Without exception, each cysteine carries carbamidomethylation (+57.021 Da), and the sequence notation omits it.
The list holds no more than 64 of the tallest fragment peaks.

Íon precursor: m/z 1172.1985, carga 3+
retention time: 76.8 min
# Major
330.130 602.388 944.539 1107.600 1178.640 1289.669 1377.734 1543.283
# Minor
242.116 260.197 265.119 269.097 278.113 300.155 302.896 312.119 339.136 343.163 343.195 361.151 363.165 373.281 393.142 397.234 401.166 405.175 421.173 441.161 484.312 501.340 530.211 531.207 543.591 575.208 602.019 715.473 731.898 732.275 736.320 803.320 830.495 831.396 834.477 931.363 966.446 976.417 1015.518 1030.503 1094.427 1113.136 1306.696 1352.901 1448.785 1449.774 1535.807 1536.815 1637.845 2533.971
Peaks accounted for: 260.197 (y2), 373.281 (y3), 501.340 (y4), 602.388 (y5), 715.473 (y6), 830.495 (y7), 944.539 (y8), 1107.600 (y9), 1178.640 (y10), 1306.696 (y11), 1377.734 (y12), 1448.785 (y13), 1535.807 (y14), 330.130 (b3), 401.166 (b4), 530.211 (b5), 732.275 (b7), 931.363 (b9), 1094.427 (b10), 484.312 (y4-NH3), 1289.669 (y11-NH3), 1030.503 (y19-NH3^2+), 312.119 (b3-H2O), 265.119 (internal YT), 278.113 (internal YN), 343.163 (internal NDL), 343.195 (internal LTQ), 363.165 (internal AQY), 393.142 (internal YND), 421.173 (internal QYE), 1536.815 (y14 iso1)
Candidate: AEEAEN[+0.9840]SAQYEQSYGGYTSAAQAYNDLTQIIK
ID confidence: probable, 95%
Competing matches: none in contention
Elemental formula: C151H224N38O59 | Theoretical neutral mass: 3513.5696 Da | Error: +1.2 ppm | Matched intensity: 73% | Backbone bonds with an ion: 19 of 31 | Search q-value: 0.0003 | Precursor neutral mass: 3513.574 Da

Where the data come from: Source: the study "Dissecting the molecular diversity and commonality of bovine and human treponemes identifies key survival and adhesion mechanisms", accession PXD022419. Sample details: organism: Treponema phagedenis; material: cell pellet. Enzymatic digestion was performed using trypsin. Instrument of acquisition: Q Exactive.